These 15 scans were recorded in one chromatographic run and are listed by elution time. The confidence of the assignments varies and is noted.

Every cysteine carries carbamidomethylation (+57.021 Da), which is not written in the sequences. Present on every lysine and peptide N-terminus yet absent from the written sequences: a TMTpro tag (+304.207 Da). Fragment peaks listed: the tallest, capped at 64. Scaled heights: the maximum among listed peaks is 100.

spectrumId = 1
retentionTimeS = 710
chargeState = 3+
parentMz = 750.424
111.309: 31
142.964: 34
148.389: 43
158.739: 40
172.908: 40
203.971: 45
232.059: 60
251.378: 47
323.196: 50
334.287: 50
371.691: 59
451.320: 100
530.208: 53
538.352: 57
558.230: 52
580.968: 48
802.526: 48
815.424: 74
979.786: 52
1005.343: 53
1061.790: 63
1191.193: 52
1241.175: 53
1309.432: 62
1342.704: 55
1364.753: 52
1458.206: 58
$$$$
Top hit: not identified
Precursor neutral mass: 2248.250 Da

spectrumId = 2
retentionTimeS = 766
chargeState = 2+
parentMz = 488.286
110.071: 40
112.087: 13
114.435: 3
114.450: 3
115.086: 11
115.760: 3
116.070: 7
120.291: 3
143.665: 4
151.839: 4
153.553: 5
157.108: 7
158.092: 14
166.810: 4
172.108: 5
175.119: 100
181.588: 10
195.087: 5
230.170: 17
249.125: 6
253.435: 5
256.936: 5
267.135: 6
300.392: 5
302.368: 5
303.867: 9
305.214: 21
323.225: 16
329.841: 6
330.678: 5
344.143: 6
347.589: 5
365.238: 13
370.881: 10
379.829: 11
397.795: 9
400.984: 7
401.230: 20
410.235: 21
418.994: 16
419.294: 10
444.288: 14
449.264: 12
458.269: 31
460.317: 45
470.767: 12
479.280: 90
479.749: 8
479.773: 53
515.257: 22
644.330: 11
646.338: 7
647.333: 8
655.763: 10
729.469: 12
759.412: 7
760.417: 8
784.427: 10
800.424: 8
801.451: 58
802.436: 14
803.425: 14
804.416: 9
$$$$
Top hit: none found
Precursor neutral mass: 974.557 Da

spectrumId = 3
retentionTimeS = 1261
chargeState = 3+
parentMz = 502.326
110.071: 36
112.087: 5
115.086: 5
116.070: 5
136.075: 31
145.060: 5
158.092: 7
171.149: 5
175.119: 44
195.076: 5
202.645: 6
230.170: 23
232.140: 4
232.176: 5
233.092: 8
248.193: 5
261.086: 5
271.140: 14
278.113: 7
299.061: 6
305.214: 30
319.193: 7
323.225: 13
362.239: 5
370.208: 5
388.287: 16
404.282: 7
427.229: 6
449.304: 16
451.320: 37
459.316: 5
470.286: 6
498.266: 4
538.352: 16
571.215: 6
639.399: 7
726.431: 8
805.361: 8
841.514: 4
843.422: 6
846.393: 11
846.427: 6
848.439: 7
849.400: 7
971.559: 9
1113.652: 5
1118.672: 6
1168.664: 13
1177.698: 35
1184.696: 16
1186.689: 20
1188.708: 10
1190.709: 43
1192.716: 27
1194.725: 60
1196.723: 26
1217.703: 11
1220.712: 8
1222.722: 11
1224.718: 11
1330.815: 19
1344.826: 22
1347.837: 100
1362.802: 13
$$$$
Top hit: unknown
Precursor neutral mass: 1503.956 Da

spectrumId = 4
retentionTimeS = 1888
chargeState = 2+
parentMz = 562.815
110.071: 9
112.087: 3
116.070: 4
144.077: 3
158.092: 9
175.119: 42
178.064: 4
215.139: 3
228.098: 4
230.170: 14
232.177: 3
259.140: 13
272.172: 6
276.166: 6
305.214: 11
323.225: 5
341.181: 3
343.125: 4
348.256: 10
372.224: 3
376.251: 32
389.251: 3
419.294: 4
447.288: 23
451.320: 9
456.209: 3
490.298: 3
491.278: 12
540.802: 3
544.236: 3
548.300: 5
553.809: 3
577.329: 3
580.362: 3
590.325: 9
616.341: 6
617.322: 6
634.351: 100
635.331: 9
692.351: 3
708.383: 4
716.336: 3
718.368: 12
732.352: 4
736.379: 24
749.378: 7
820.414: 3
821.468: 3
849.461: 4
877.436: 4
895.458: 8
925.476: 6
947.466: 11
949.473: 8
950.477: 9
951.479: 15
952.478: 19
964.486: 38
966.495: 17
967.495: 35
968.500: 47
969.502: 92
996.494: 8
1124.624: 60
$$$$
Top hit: ENSTLTR (20%) / ENSTTLR (5%)
The order of two neighbouring residues is in doubt.
Precursor neutral mass: 1123.615 Da
What each peak is under the best match:
| m/z | ion |
|---|---|
| 112.09 | imm. R-NH3 |
| 158.09 | y1-NH3 |
| 175.12 | y1 |
| 259.14 | y2-NH3 |
| 276.17 | y2 |
| 305.21 | cleaved tag |
| 372.22 | y3-NH3 |
| 389.25 | y3 |
| 490.30 | y4 |
| 548.30 | b2 |
| 553.81 | precursor-H2O++ |
| 577.33 | y5 |
| 617.32 | b3-H2O |
| 635.33 | b3 |
| 708.38 | a4 |
| 718.37 | b4-H2O |
| 736.38 | b4 |
| 821.47 | a5 |
| 849.46 | b5 |
| 1124.62 | precursor |

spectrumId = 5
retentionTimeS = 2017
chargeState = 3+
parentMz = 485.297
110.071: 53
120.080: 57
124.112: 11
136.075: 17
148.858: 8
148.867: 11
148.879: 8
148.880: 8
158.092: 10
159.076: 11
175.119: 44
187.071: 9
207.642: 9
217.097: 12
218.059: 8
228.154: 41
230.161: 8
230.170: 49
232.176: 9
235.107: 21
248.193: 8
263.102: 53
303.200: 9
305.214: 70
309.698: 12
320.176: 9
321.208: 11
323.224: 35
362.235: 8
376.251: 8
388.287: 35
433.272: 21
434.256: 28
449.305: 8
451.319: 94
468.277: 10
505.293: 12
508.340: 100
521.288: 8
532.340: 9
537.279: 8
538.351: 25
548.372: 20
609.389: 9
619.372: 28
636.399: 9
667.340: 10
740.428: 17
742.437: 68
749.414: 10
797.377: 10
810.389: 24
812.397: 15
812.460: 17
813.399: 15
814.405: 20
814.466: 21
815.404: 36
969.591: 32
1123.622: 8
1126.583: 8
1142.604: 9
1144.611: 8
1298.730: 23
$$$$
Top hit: no confident match
Precursor neutral mass: 1452.869 Da

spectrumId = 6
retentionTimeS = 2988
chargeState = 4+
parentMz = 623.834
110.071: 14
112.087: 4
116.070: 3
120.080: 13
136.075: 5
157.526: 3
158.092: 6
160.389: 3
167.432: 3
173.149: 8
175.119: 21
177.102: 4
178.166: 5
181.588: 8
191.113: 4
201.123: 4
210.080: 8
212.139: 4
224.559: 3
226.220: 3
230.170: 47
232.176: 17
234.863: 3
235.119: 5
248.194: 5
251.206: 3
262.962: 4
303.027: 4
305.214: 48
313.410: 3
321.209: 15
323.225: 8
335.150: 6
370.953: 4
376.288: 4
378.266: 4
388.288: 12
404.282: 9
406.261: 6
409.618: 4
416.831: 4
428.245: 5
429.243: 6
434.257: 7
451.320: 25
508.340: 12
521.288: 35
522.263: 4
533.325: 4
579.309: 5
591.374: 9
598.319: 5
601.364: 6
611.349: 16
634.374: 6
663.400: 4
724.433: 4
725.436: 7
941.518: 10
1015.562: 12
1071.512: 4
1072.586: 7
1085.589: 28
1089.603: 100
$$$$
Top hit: no confident match
Precursor neutral mass: 2491.307 Da

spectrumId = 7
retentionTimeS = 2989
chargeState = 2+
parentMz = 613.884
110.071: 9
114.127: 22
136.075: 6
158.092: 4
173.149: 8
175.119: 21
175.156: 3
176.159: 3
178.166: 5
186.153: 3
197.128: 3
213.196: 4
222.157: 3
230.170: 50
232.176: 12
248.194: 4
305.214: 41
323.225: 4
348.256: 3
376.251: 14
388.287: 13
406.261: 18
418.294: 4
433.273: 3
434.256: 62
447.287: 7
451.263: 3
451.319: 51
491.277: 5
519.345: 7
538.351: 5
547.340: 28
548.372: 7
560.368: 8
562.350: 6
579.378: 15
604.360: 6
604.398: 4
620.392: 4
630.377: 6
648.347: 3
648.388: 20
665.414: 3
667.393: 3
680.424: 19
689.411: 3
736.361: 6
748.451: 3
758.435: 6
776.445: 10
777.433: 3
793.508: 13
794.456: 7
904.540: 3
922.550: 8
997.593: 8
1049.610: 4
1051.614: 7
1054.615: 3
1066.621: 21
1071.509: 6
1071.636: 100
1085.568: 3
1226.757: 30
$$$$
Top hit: not identified
Precursor neutral mass: 1225.753 Da

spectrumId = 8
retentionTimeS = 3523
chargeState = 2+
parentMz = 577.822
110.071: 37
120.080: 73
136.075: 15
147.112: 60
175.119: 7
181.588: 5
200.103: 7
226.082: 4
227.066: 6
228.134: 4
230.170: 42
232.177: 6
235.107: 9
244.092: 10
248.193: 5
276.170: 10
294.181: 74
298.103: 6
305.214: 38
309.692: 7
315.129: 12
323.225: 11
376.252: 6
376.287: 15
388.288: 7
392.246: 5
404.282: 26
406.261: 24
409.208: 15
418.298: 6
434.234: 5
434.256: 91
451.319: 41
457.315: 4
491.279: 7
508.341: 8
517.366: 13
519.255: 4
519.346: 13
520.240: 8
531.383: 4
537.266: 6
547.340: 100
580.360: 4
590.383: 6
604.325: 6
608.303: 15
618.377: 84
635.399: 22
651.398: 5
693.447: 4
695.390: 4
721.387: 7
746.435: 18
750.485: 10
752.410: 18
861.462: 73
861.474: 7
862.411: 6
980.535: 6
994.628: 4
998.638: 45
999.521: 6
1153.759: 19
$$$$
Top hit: ELASSSTR (40%)
Precursor neutral mass: 1153.629 Da
What each peak is:
| m/z | ion |
|---|---|
| 175.12 | y1 |
| 276.17 | y2 |
| 305.21 | cleaved tag |
| 406.26 | a1 |
| 434.26 | b1 |
| 519.26 | y5-H2O |
| 519.35 | a2 |
| 520.24 | y5-NH3 |
| 537.27 | y5 |
| 547.34 | b2 |
| 590.38 | a3 |
| 608.30 | y6 |
| 618.38 | b3 |
| 721.39 | y7 |
| 861.46 | b6-H2O |
| 980.54 | b7 |

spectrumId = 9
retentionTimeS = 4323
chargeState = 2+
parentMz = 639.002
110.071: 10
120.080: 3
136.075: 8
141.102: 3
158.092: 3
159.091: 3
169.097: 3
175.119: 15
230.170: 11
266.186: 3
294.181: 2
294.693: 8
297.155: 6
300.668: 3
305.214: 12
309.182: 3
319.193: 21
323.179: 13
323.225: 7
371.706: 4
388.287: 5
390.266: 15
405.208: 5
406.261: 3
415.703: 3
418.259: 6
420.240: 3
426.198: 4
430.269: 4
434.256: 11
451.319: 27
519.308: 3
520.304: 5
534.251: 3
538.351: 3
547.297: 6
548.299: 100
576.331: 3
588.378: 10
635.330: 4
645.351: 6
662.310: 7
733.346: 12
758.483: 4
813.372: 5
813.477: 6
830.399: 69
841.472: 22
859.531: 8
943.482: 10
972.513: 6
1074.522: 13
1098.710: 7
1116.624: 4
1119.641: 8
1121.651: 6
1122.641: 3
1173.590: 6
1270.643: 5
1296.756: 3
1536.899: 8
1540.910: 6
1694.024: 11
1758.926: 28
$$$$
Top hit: no peptide assigned
Precursor neutral mass: 1275.989 Da
Some peaks fit a peptide that may have been co-isolated: ENPPVMLPAQETER, charge 3, m/z 639.00; its peaks: y1 175.12, y3 405.21, y4 534.25, b2 548.30, b3 645.35, y5 662.31, y6 733.35, y7 830.40, b5 841.47, y8 943.48, b6 972.51, y9 1074.52, y10 1173.59, y11 1270.64

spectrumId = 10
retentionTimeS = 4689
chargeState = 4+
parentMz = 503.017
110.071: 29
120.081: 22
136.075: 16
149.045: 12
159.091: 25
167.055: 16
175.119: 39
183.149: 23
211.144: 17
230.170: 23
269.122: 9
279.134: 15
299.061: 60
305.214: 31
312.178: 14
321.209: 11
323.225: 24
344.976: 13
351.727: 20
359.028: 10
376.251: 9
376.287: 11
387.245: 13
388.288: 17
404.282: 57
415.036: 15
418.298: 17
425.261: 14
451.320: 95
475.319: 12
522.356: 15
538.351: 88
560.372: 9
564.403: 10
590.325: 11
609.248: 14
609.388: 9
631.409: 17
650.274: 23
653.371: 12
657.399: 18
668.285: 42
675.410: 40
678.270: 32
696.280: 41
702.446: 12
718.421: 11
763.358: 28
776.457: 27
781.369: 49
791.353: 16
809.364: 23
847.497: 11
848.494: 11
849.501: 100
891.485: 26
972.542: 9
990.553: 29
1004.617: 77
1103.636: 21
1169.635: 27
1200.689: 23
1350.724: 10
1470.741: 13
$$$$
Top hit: no confident match
Precursor neutral mass: 2008.039 Da

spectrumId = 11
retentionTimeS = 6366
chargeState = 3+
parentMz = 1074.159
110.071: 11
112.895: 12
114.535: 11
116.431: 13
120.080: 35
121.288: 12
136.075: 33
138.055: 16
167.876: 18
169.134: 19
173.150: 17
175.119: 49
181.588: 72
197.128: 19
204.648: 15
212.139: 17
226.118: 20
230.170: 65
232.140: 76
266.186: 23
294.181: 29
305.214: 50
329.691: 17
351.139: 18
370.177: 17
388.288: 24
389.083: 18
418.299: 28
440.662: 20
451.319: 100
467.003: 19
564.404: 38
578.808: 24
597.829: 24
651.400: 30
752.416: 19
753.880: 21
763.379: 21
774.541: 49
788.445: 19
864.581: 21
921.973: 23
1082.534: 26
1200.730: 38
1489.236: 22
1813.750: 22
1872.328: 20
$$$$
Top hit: unidentified
Precursor neutral mass: 3219.455 Da

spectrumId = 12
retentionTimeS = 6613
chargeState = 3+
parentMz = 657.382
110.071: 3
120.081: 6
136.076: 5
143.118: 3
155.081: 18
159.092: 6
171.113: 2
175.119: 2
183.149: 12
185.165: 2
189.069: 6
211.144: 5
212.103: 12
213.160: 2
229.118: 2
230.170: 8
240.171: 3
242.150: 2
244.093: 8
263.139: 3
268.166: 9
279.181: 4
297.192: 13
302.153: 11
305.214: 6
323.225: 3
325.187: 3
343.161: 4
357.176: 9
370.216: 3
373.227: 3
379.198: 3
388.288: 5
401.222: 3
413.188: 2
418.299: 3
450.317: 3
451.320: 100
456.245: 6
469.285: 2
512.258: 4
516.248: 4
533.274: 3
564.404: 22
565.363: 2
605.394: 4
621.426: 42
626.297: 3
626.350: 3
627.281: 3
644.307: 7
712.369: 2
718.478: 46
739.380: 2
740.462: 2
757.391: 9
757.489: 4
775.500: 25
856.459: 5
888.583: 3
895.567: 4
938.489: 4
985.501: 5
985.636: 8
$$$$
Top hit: no peptide assigned
Precursor neutral mass: 1969.124 Da

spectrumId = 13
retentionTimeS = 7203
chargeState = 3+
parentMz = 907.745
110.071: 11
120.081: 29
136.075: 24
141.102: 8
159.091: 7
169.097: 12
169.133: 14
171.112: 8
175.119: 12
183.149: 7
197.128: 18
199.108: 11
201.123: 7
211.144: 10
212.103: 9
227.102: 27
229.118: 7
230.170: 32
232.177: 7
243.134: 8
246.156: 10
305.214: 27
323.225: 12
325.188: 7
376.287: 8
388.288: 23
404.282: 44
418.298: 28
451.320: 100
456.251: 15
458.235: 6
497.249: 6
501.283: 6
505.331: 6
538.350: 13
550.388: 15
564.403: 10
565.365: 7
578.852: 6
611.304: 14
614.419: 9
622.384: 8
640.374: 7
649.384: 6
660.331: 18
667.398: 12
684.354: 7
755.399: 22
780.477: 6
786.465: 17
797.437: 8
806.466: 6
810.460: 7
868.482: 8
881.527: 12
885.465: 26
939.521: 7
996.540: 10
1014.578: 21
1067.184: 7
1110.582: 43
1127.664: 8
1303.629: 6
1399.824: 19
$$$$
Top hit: no peptide assigned
Precursor neutral mass: 2720.213 Da

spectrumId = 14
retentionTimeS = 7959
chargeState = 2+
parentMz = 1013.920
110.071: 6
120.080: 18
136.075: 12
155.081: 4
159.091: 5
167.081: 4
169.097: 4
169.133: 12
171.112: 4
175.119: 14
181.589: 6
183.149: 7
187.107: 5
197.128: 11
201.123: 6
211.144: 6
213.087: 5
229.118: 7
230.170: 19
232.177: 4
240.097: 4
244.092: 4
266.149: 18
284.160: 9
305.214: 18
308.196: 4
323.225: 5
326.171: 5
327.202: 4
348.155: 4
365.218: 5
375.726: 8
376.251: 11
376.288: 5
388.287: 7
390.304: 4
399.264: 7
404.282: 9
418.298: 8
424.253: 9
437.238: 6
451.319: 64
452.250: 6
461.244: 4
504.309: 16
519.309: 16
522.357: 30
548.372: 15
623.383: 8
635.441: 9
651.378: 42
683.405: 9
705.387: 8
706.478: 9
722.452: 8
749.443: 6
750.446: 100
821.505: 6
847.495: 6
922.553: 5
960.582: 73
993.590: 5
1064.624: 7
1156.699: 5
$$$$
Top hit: no peptide assigned
Precursor neutral mass: 2025.825 Da

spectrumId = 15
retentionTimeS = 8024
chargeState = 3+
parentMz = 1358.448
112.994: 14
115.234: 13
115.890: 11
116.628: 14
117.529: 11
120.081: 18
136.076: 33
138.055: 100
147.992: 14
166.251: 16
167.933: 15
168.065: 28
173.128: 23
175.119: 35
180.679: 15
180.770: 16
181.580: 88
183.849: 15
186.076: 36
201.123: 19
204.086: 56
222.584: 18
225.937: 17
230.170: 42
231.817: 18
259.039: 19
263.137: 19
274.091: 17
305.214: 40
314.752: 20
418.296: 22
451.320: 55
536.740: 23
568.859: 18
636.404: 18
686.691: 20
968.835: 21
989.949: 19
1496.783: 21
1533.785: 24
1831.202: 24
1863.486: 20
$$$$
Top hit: no peptide assigned
Precursor neutral mass: 4072.322 Da

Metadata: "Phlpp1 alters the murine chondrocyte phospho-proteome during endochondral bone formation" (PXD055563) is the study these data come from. Origin (species): Mus musculus. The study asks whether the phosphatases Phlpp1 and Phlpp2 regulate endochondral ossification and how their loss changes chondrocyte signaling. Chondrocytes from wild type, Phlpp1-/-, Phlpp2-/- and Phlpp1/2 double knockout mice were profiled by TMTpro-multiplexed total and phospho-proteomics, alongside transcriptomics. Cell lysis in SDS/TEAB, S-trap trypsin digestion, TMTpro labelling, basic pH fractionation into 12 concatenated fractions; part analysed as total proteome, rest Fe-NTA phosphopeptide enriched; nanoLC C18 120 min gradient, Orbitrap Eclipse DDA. Digest: trypsin.